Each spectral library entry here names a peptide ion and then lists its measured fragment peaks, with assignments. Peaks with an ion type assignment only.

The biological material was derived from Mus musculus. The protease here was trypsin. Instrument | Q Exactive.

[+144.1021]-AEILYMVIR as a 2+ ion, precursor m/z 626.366
-----
moz 102.06, y 6, ann immonium E
moz 104.05, y 12, ann immonium M
moz 136.08, y 98, ann immonium Y
moz 145.11, y 37, ann cleaved tag
moz 158.09, y 13, ann y1-NH3
moz 175.12, y 100, ann y1
moz 185.16, y 9, ann internal VI-CO
moz 188.15, y 23, ann a1
moz 213.16, y 7, ann internal VI
moz 215.14, y 5, ann internal EI-CO
moz 216.15, y 29, ann b1
moz 227.18, y 6, ann internal IL
moz 231.12, y 8, ann internal MV
moz 243.13, y 5, ann internal EI
moz 271.18, y 26, ann y2-NH3
moz 277.15, y 14, ann internal LY
moz 288.20, y 11, ann y2
moz 295.11, y 14, ann internal YM
moz 317.19, y 22, ann a2
moz 345.19, y 90, ann b2
moz 356.22, y 6, ann internal EIL
moz 370.24, y 9, ann y3-NH3
moz 387.27, y 9, ann y3
moz 390.24, y 10, ann internal ILY
moz 394.18, y 10, ann internal YMV
moz 408.20, y 16, ann internal LYM
moz 430.28, y 21, ann a3
moz 458.27, y 78, ann b3
moz 507.26, y 8, ann internal LYMV
moz 518.31, y 22, ann y4
moz 543.36, y 7, ann a4
moz 571.36, y 65, ann b4
moz 617.36, y 7, ann precursor-H2O++
moz 681.38, y 62, ann y5
moz 706.43, y 6, ann a5
moz 734.42, y 54, ann b5
moz 794.46, y 82, ann y6
moz 865.46, y 17, ann b6
moz 907.54, y 69, ann y7
moz 1018.58, y 6, ann y8-H2O
moz 1036.59, y 83, ann y8
-----
Match confidence: 99%

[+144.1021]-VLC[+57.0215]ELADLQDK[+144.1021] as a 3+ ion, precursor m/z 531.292
-----
moz 101.07, y 3, ann immonium Q
moz 102.06, y 6, ann immonium E
moz 145.11, y 36, ann cleaved tag
moz 187.07, y 3, ann internal AD
moz 201.12, y 16, ann internal DL-CO
moz 216.18, y 4, ann a1
moz 229.12, y 4, ann internal DL
moz 242.15, y 2, ann internal LQ
moz 244.18, y 11, ann b1
moz 258.65, y 7, ann y3-H2O++
moz 290.08, y 5, ann internal C[+57.0215]E
moz 291.21, y 73, ann y1
moz 300.15, y 3, ann internal LAD
moz 357.26, y 18, ann b2
moz 403.16, y 5, ann internal LC[+57.0215]E
moz 406.24, y 45, ann y2
moz 489.30, y 8, ann a3
moz 516.29, y 13, ann y3-H2O
moz 517.27, y 36, ann y3-NH3
moz 534.30, y 27, ann y3
moz 618.34, y 10, ann a4
moz 646.34, y 100, ann b4
moz 647.39, y 14, ann y4
moz 731.43, y 5, ann a5
moz 744.40, y 3, ann y5-H2O
moz 745.39, y 3, ann y5-NH3
moz 759.42, y 30, ann b5
moz 762.41, y 36, ann y5
moz 830.46, y 10, ann b6
moz 833.45, y 9, ann y6
moz 945.48, y 34, ann b7
-----
Match confidence: 99%